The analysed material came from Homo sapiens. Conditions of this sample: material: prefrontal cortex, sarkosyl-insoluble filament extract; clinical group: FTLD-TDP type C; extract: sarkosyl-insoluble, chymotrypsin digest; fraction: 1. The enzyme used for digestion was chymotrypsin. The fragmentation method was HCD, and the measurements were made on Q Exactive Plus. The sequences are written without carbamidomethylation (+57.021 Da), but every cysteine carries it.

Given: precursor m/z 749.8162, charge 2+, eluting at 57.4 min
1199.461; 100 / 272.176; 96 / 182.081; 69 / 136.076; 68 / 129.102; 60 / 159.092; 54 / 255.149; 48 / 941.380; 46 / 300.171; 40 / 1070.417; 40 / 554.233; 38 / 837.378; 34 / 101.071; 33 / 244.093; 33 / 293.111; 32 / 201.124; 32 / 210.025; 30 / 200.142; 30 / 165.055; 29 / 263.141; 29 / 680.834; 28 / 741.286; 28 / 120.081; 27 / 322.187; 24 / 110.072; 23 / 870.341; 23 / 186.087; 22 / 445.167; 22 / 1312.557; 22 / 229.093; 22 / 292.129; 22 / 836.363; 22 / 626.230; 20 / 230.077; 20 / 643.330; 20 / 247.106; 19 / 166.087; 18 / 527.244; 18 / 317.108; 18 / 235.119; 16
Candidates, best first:
  WLEEAECRDQY, probability 99%
PTMs: only the fixed ones
Calculated mass: 1497.6194 Da
Backbone bonds with an ion: 6 of 10
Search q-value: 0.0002
Organism: Homo sapiens
Neutral mass: 1497.618 Da
Residues the ladder does not order: E6-Q10
Ion assignments:
1199.461; 100 y9 / 272.176; 96 a2 / 182.081; 69 y1 / 136.076; 68 imm(Y) / 129.102; 60 n/a / 159.092; 54 imm(W) / 255.149; 48 n/a / 941.380; 46 y7 / 300.171; 40 b2 / 1070.417; 40 y8 / 554.233; 38 n/a / 837.378; 34 n/a / 101.071; 33 imm(Q) / 244.093; 33 int. DQ / 293.111; 32 y2-NH3 / 201.124; 32 n/a / 210.025; 30 n/a / 200.142; 30 n/a / 165.055; 29 n/a / 263.141; 29 n/a / 680.834; 28 n/a / 741.286; 28 n/a / 120.081; 27 n/a / 322.187; 24 n/a / 110.072; 23 n/a / 870.341; 23 y6 / 186.087; 22 n/a / 445.167; 22 n/a / 1312.557; 22 y10 / 229.093; 22 n/a / 292.129; 22 y2-H2O / 836.363; 22 n/a / 626.230; 20 n/a / 230.077; 20 n/a / 643.330; 20 n/a / 247.106; 19 n/a / 166.087; 18 n/a / 527.244; 18 n/a / 317.108; 18 n/a / 235.119; 16 n/a